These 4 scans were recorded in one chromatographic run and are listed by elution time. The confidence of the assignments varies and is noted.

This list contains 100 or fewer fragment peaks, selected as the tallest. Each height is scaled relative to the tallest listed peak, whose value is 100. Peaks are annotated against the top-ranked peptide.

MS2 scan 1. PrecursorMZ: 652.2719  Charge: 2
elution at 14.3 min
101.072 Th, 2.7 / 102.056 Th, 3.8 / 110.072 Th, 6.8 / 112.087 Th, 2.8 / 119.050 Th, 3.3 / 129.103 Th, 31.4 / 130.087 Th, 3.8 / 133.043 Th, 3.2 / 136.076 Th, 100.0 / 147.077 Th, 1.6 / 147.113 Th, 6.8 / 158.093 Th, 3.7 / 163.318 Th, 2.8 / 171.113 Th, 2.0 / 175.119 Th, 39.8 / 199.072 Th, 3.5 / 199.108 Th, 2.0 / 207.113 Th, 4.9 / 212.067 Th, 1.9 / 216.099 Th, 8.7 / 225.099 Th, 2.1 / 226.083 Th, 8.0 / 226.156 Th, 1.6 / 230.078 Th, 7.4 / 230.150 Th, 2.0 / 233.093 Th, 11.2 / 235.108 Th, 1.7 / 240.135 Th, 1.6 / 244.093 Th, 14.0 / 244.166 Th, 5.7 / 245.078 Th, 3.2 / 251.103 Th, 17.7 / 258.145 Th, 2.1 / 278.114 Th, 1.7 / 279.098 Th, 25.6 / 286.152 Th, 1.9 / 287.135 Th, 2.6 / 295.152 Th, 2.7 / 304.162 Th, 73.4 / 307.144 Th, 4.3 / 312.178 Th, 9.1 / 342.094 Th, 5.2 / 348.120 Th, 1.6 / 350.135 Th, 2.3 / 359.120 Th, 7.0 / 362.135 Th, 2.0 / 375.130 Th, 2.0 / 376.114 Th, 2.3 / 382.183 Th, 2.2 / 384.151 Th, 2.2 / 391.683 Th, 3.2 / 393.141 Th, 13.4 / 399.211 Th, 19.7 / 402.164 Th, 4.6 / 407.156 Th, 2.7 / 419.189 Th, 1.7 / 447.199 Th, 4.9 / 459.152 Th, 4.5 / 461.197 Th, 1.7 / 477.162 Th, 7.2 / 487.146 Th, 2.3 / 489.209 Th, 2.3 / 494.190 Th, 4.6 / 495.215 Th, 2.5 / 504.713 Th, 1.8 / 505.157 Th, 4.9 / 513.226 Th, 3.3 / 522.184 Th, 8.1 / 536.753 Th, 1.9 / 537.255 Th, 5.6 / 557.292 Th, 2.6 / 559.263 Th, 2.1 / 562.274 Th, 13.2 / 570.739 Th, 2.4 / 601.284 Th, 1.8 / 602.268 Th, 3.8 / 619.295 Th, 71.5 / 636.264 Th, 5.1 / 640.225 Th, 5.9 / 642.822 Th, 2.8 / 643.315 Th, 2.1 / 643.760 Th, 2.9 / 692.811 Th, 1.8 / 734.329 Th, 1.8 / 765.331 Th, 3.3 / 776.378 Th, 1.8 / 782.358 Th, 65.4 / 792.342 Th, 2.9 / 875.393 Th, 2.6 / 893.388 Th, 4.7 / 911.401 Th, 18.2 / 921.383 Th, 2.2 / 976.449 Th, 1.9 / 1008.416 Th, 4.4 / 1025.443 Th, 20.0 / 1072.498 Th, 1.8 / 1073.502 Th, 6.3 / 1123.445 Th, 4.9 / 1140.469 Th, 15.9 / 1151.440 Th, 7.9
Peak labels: 175.119: y1, 312.178: y2, 399.211: y3, 562.274: y4, 619.295: y5, 782.358: y6, 391.683: y6++, 911.401: y7, 1025.443: y8, 513.226: y8++, 1140.469: y9, 570.739: y9++, 279.098: b2, 393.141: b3, 522.184: b4, 158.093: y1-NH3, 295.152: y2-NH3, 382.183: y3-NH3, 601.284: y5-H2O, 602.268: y5-NH3, 765.331: y6-NH3, 893.388: y7-H2O, 447.199: y7-H2O++, 1008.416: y8-NH3, 504.713: y8-NH3++, 1123.445: y9-NH3, 375.130: b3-H2O, 376.114: b3-NH3, 505.157: b4-NH3, 251.103: a2, 494.190: a4, 643.760: p-NH3++, 216.099: int. NE-CO, 225.099: int. SH, 226.083: int. NE-H2O, 230.078: int. DN, 244.093: int. NE, 350.135: int. EYG, 359.120: int. DNE, 407.156: int. NEY, 102.056: imm(E), 110.072: imm(H), 112.087: imm(R-NH3), 136.076: imm(Y)
Peptide candidates:
#1 YDNEYGYSHR, 99%

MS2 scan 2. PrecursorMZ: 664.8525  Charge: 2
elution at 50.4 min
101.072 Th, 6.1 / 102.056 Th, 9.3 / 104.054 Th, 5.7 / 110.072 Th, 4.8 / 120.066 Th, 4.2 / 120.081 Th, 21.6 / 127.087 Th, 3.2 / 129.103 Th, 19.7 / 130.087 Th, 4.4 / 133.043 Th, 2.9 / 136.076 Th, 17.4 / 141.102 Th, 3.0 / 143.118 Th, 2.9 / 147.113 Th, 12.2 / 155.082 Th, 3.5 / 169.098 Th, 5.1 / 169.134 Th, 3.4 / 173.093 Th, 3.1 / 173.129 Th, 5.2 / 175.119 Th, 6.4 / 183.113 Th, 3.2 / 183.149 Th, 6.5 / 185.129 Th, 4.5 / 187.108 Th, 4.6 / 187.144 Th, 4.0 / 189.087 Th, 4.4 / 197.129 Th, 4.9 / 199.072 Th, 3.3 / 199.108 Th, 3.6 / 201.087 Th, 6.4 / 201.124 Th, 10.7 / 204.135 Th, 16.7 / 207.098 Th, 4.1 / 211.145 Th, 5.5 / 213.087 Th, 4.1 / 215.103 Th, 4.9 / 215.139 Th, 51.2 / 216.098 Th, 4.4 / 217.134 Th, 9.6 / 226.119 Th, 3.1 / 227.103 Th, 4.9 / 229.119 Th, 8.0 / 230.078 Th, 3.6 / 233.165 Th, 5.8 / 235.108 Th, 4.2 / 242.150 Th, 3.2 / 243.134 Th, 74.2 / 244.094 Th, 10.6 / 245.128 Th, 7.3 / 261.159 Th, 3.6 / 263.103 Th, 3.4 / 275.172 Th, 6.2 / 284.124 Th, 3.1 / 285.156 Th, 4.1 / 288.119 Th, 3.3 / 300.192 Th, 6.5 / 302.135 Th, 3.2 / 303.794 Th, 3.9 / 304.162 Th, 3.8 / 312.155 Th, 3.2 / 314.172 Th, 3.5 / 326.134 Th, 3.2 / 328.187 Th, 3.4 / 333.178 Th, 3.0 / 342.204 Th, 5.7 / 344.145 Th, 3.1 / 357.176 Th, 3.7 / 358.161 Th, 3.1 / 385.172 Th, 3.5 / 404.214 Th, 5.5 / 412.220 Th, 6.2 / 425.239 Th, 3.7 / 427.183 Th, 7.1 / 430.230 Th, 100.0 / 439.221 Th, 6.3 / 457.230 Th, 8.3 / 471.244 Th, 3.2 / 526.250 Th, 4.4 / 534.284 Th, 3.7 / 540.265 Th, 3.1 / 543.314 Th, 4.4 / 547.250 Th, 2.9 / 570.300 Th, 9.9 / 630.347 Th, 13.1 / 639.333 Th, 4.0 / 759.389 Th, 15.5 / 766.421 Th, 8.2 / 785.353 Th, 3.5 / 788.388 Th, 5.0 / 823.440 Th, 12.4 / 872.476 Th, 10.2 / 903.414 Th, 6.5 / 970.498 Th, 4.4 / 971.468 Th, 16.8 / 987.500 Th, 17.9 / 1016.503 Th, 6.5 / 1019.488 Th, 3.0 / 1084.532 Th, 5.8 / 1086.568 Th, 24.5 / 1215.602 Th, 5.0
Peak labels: none made
Peptide candidates: unassigned

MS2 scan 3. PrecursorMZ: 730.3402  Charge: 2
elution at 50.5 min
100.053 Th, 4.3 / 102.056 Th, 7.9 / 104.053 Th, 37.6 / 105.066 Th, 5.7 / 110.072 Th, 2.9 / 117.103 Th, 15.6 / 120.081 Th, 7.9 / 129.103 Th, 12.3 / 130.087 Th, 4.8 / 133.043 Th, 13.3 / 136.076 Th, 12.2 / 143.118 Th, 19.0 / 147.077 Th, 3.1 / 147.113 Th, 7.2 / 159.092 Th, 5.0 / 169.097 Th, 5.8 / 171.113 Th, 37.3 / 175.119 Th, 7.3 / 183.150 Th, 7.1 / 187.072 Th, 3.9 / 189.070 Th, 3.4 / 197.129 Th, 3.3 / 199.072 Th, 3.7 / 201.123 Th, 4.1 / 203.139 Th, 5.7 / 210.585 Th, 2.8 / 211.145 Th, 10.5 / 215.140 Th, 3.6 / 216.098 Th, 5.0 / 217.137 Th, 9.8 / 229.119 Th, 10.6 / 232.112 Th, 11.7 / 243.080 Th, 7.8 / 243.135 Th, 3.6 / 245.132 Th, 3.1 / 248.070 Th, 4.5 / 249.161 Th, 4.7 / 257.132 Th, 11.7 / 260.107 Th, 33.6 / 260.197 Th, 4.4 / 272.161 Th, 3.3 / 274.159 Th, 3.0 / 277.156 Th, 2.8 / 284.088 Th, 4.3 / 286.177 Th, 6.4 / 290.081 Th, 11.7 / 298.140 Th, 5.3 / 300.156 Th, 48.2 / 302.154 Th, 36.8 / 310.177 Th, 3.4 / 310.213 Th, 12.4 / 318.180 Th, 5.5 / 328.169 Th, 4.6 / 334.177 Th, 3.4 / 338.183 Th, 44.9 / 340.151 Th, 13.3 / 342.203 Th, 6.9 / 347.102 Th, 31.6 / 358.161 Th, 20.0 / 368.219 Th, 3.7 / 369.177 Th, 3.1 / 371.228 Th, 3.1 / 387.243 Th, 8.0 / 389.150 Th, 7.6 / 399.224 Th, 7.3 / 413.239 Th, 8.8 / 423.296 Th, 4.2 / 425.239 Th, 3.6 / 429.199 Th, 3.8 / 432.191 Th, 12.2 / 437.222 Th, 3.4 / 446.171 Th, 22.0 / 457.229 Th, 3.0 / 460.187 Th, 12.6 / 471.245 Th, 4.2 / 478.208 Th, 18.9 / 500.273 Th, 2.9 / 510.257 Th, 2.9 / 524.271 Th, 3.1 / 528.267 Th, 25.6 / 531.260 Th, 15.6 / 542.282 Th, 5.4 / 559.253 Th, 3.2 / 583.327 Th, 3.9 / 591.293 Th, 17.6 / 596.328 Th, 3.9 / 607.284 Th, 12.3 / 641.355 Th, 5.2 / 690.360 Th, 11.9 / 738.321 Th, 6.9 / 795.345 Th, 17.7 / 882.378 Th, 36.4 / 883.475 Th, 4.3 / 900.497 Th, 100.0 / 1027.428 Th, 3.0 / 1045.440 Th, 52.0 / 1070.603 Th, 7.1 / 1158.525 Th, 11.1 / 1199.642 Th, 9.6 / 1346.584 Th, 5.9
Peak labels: 175.119: y1, 338.183: y2, 607.284: y5, 738.321: y6, 795.345: y7, 882.378: y8, 1045.440: y9, 1158.525: y10, 1346.584: y12, 171.113: b2, 302.154: b3, 1027.428: y9-H2O, 143.118: a2, 274.159: a3, 104.053: imm(M), 136.076: imm(Y)
Peptide candidates:
#1 IGMIYSGMGPDYR, 99%

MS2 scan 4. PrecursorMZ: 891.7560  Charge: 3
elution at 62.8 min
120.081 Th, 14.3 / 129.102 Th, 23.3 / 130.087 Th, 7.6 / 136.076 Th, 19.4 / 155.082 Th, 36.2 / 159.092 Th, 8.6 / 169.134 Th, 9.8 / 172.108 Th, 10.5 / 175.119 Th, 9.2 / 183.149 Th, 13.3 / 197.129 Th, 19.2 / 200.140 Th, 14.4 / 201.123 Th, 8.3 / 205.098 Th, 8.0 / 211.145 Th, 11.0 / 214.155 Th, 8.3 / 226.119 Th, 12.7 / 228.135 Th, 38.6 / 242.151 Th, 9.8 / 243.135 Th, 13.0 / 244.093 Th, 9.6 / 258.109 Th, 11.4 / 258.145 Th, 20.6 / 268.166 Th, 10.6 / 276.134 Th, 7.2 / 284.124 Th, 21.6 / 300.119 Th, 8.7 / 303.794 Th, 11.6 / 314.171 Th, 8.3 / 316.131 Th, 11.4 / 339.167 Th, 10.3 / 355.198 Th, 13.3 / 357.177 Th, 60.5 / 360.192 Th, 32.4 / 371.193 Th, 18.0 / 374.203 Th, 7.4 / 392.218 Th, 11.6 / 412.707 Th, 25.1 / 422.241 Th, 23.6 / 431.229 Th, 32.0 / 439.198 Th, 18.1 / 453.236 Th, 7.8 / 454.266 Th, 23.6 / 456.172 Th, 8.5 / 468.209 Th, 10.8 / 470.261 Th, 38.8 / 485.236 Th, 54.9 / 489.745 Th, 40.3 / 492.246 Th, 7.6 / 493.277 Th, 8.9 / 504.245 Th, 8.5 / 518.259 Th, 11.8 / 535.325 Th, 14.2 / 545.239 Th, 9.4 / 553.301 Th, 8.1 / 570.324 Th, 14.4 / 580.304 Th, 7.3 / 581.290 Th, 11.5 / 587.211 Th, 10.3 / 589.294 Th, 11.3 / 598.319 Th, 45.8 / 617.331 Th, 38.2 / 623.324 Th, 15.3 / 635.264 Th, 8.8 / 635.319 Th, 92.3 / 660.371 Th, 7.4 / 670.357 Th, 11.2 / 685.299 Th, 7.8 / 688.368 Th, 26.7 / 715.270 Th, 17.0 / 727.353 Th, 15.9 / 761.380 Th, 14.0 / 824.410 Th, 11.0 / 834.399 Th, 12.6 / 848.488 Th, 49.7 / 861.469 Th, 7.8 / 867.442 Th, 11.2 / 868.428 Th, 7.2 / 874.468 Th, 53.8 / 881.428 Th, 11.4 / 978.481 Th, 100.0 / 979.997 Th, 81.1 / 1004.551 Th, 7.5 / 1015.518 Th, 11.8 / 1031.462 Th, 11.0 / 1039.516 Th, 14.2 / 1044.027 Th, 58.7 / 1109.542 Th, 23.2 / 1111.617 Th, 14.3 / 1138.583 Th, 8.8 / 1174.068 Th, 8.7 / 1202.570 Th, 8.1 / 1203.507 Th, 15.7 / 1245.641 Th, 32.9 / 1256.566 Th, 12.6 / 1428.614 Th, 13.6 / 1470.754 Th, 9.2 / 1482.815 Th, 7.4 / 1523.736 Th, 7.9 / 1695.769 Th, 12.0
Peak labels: none made
Peptide candidates: no confident match

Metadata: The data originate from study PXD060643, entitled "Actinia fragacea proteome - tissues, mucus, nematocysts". The origin of the sample is Actinia fragacea. The sample: extract: SDT buffer protein extract, trypsin digest. The proteins had been digested by trypsin. Measured on Q Exactive HF (HCD).